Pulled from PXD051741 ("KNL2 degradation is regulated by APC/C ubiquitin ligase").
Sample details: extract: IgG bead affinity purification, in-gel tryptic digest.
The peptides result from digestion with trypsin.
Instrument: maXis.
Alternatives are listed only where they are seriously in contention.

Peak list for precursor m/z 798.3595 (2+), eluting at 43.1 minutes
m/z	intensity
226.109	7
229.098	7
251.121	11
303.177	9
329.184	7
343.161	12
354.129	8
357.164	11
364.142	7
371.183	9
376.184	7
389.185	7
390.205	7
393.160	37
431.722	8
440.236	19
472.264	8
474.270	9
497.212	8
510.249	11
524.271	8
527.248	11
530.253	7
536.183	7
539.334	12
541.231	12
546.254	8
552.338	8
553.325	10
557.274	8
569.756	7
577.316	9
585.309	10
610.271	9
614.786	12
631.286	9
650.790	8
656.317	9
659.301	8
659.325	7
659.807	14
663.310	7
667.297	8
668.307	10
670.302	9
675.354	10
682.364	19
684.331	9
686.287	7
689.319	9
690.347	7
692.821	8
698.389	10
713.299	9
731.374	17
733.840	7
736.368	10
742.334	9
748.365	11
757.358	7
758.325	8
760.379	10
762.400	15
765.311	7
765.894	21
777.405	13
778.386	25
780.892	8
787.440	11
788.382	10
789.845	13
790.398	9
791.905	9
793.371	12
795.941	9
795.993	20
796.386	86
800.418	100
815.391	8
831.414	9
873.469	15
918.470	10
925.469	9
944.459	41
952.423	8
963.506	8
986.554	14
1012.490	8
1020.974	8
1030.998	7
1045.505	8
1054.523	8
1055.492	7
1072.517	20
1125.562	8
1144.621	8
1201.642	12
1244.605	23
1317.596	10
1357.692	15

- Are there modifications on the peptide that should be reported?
  No.

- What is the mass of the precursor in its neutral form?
  1594.704 Da, which is the difference m/z − 1.00728 multiplied by 2.

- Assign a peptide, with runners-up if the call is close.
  {"MFNMQFDELHQR": "high, 99%"}

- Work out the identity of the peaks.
  - 303.18: y2
- 440.24: y3
- 553.33: y4
- 682.36: y5
- 944.46: y7
- 1072.52: y8
- 1317.60: y10
- 659.30: y10++
- 393.16: b3
- 1055.49: y8-NH3
- 650.79: y10-NH3++
- 251.12: a2
- 789.85: precursor-NH3++

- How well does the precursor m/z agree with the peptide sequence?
  m/z (calc) = 798.3583; error = +1.5 ppm.